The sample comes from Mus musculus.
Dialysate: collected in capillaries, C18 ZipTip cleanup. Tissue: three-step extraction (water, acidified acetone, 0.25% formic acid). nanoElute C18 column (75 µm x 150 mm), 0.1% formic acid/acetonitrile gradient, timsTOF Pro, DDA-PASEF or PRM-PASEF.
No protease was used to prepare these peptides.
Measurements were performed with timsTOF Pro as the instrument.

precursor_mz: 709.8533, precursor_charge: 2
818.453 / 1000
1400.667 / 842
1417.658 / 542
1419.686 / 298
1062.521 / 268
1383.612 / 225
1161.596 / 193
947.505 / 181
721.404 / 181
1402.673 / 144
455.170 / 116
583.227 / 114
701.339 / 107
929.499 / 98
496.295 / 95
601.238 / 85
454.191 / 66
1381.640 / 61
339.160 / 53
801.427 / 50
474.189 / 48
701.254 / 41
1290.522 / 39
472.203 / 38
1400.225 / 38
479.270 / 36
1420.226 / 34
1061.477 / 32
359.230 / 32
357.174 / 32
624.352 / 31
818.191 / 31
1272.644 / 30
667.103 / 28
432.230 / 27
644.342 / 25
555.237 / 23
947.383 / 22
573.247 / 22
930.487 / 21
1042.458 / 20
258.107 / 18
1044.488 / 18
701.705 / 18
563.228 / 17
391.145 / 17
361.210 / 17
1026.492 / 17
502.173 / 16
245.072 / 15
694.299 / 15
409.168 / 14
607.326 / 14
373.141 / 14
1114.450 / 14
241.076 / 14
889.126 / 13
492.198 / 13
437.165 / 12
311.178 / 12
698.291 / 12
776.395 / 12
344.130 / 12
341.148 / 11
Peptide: QEVDEPPQHALR, 99%
Calculated monoisotopic mass: 1417.6950 Da
Matched intensity: 52%
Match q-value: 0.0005
Organism: Mus musculus
Order taken from the database: Q1-E2, H9-R12
Peaks accounted for:
818.453 / 1000 y7
1400.667 / 842 n/a
1417.658 / 542 n/a
1419.686 / 298 n/a
1062.521 / 268 y9
1383.612 / 225 n/a
1161.596 / 193 y10
947.505 / 181 y8
721.404 / 181 y6
1402.673 / 144 n/a
455.170 / 116 b4-NH3
583.227 / 114 b5-H2O
701.339 / 107 p-NH3^2
929.499 / 98 y8-H2O
496.295 / 95 y4
601.238 / 85 b5
454.191 / 66 b4-H2O
1381.640 / 61 n/a
339.160 / 53 b3-H2O
801.427 / 50 y7-NH3
474.189 / 48 n/a
701.254 / 41 n/a
1290.522 / 39 n/a
472.203 / 38 b4
1400.225 / 38 n/a
479.270 / 36 y4-NH3
1420.226 / 34 n/a
1061.477 / 32 n/a
359.230 / 32 n/a
357.174 / 32 b3
624.352 / 31 y5
818.191 / 31 n/a
1272.644 / 30 y11-H2O
667.103 / 28 n/a
432.230 / 27 n/a
644.342 / 25 int(PPQHAL)
555.237 / 23 n/a
947.383 / 22 n/a
573.247 / 22 a5
930.487 / 21 y8-NH3
1042.458 / 20 b9-H2O
258.107 / 18 b2
1044.488 / 18 n/a
701.705 / 18 n/a
563.228 / 17 n/a
391.145 / 17 n/a
361.210 / 17 y6^2
1026.492 / 17 n/a
502.173 / 16 n/a
245.072 / 15 n/a
694.299 / 15 n/a
409.168 / 14 n/a
607.326 / 14 y5-NH3
373.141 / 14 n/a
1114.450 / 14 b10-NH3
241.076 / 14 b2-NH3
889.126 / 13 n/a
492.198 / 13 n/a
437.165 / 12 n/a
311.178 / 12 n/a
698.291 / 12 b6
776.395 / 12 n/a
344.130 / 12 n/a
341.148 / 11 n/a